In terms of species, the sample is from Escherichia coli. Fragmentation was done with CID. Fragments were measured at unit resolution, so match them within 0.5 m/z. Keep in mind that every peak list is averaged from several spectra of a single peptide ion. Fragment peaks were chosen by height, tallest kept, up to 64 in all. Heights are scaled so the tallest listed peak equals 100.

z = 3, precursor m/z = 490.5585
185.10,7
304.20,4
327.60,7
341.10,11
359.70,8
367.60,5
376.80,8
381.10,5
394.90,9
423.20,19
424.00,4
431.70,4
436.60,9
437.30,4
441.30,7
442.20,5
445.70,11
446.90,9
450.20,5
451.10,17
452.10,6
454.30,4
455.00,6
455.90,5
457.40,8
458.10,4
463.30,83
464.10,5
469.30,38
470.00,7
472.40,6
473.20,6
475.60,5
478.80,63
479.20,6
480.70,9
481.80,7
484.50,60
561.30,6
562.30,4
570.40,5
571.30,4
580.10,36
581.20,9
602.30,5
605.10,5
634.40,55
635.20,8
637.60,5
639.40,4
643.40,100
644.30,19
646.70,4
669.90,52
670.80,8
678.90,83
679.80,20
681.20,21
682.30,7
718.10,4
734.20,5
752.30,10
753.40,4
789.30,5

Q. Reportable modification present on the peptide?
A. Yes, the following: oxidation on M6 and oxidation on M10.

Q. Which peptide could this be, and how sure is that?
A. IAKEEM(+15.99)ATEM(+15.99)ER (almost certain)

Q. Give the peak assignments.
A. 304.20 = y2 +ER; 451.10 = y3 +M(+15.99); 580.10 = y4 +E; 681.20 = y5 +T; 341.10 = y5^2+; 752.30 = y6 +A; 376.80 = y6^2+; 450.20 = y7^2+ +M(+15.99); 643.40 = y10^2+ +KEE; 678.90 = y11^2+ +A; 185.10 = b2 +IA; 359.70 = b6^2+; 789.30 = b7 +A; 445.70 = b8^2+ +T; 436.60 = b8-H2O^2+; 484.50 = parent-H2O^3+; 452.10 = y3 iso1; 581.20 = y4 iso1; 682.30 = y5 iso1; 753.40 = y6 iso1